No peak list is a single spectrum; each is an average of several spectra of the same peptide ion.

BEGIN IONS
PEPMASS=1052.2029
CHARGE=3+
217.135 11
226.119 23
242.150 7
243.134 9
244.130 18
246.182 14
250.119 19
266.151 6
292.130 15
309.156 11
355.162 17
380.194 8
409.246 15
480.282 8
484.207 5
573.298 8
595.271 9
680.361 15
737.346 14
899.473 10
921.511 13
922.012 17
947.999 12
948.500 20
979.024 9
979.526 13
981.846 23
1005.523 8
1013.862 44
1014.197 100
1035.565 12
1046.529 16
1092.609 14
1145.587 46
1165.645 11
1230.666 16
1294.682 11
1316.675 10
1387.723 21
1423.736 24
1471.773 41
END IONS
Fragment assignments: {"y2": 246.182, "y3": 409.246, "y4": 480.282, "y6": 680.361, "y11": 1145.587, "y11^2": 573.298, "y17^2": 921.511, "y18^2": 979.024, "y19^2": 1035.565, "y21^2": 1165.645, "y23^2": 1294.682, "y25^2": 1387.723, "y27^2": 1471.773, "y28^3": 1013.862, "b18^2": 1005.523, "b3-H2O": 292.130, "precursor-NH3^3": 1046.529, "PAG internal": 226.119, "PPA internal": 266.151, "PAGE internal": 355.162, "PAGEE internal": 484.207, "PPGVDE internal": 595.271, "y17^2 13C": 922.012, "y18^2 13C": 979.526, "y28^3 13C": 1014.197}
Rank 1: N(+0.98)PPAGEEEFLLDLLTNRVPPGVDEAAYVK
Probability correct: 0.85
Alternatives: NPPAGEEEFLLDLLTN(+0.98)RVPPGVDEAAYVK (confidence 0.05)
Too few site-determining ions to place the modification firmly.
Share of listed intensity explained: 69%
Bond coverage: 13 of 28
Organism: Escherichia coli
Order not shown by the fragments: P3-A4, G5-E6, F9-L10, L13-V18, P19-D23, E24-A25, V28-K29

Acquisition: organism=Escherichia coli. Precursors were fragmented using HCD.